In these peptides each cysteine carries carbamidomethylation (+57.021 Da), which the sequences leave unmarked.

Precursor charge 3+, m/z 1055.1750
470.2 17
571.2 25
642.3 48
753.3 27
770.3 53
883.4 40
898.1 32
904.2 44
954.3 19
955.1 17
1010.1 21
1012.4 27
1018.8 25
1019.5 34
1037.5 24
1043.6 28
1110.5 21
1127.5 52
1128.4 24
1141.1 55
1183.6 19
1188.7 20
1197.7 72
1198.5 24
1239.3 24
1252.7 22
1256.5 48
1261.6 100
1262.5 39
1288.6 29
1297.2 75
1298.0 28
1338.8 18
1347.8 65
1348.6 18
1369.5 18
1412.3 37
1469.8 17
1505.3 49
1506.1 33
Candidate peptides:
1. ALEQQVEEMK[Label:13C(6)15N(2)]TQLEELEDELQATEDAK[Label:13C(6)15N(2)] - 0.99
Monoisotopic mass: 3162.5097 Da | Precursor error: -2.1 ppm | Source protein: Myosin-9 (MYH9, P35579) | Protein's organism: Homo sapiens | Precursor neutral mass: 3162.503 Da
Peak identities: 470.2 y4+; 571.2 y5+; 642.3 y6+; 753.3 y7-NH3+; 770.3 y7+; 883.4 y8+; 898.1 b15++; 954.3 b16++; 1010.1 b17-H2O++; 1012.4 y9+; 1018.8 b17++; 1127.5 y10+; 1128.4 y10+ 13C; 1141.1 b19++; 1183.6 y20++; 1188.7 b20-H2O++; 1197.7 b20++; 1252.7 b21-H2O++; 1256.5 y11+; 1261.6 b21++; 1297.2 b22++; 1338.8 b23-H2O++; 1347.8 b23++; 1369.5 y12+; 1412.3 b24++; 1469.8 b25++; 1505.3 b26++

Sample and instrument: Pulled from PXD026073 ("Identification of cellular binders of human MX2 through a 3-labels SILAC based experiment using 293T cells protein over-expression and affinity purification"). Sample source (organism): Homo sapiens. The sample: strain: 293T; material: cell lysate; extract: streptavidin affinity purification. The proteins were cleaved with trypsin. The measurements were made on LTQ Orbitrap Velos. Fragments were measured at unit resolution, so match them within 0.5 m/z.